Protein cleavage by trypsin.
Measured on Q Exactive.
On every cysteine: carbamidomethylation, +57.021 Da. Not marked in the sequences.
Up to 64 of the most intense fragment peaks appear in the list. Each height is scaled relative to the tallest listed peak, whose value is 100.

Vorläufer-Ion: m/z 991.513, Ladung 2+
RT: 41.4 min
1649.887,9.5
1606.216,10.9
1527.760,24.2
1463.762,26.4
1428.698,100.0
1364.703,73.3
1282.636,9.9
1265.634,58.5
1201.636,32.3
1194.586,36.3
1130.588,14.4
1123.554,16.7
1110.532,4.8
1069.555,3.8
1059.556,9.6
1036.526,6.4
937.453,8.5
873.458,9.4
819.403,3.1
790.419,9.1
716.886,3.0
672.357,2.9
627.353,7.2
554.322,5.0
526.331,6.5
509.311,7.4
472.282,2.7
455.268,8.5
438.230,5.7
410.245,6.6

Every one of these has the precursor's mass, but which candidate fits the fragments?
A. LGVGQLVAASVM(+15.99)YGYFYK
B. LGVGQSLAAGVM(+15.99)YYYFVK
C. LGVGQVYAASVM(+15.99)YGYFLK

(C)
Matched ions (b and y): 2 for A, 2 for B and 11 for C.

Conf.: 99%
Assignments: 438.230 (b_5-17); 455.268 (b_5); 554.322 (b_6); 627.353 (y_5); 790.419 (y_6); 819.403 (y_14-18^2); 873.458 (y_7-64); 937.453 (y_7); 1036.526 (y_8); 1059.556 (y_9-64); 1123.554 (y_9); 1130.588 (y_10-64); 1194.586 (y_10); 1201.636 (y_11-64); 1265.634 (y_11); 1364.703 (y_12-64); 1428.698 (y_12); 1463.762 (y_13-64); 1527.760 (y_13)